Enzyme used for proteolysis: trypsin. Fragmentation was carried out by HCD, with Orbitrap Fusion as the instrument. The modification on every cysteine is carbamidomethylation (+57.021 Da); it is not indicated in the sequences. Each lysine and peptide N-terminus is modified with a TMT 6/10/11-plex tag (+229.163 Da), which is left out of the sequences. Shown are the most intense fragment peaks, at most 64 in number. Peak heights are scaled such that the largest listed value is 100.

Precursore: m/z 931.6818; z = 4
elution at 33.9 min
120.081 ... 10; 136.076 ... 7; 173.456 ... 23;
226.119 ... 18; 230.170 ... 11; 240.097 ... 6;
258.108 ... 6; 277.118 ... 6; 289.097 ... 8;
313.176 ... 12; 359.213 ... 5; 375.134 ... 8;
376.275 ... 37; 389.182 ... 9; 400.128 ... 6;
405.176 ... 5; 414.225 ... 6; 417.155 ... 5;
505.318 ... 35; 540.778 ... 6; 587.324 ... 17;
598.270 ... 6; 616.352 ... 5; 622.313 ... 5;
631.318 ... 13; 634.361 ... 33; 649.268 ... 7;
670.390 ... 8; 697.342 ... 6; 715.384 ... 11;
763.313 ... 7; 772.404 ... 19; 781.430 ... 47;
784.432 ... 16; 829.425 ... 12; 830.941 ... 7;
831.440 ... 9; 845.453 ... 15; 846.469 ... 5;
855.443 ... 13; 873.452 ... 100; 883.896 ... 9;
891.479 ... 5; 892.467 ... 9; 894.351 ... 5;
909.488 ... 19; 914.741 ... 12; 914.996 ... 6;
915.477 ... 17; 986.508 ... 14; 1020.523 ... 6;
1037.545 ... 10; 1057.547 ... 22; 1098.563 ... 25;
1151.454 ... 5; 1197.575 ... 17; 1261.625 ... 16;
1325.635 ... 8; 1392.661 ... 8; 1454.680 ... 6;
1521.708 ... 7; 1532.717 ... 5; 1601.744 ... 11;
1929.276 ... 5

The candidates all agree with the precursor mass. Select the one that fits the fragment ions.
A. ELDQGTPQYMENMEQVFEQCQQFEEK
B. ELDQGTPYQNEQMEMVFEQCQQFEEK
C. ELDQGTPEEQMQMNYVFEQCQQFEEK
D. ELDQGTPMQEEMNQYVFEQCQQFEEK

Choice A, ELDQGTPQYMENMEQVFEQCQQFEEK. For the b and y ions, the match counts are 19 for A, 16 for B, 15 for C and 15 for D.

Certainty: 0.99
Peak labels: y1+ 376.275; y2+ 505.318; y3+ 634.361; y4+ 781.430; y5+ 909.488; y6+ 1037.545; y7+ 1197.575; y8+ 1325.635; y9+ 1454.680; y10+ 1601.744; b1+ 359.213; b3+ 587.324; b4+ 715.384; b5+ 772.404; b6+ 873.452; b8+ 1098.563; b9+ 1261.625; b10+ 1392.661; b11+ 1521.708; y3-H2O+ 616.352; y5-H2O+ 891.479; y5-NH3+ 892.467; y6-NH3+ 1020.523; b6-H2O+ 855.443; a6+ 845.453; internal PQ 226.119; internal EQ-H2O 240.097; internal EQ 258.108; internal FE 277.118; internal QC 289.097; internal MEN 375.134; internal PQY 389.182; internal FEQ 405.176; internal QCQ 417.155; internal PQYME 649.268; internal PQYMEN 763.313; imm. F 120.081; imm. Y 136.076; cleaved tag 230.170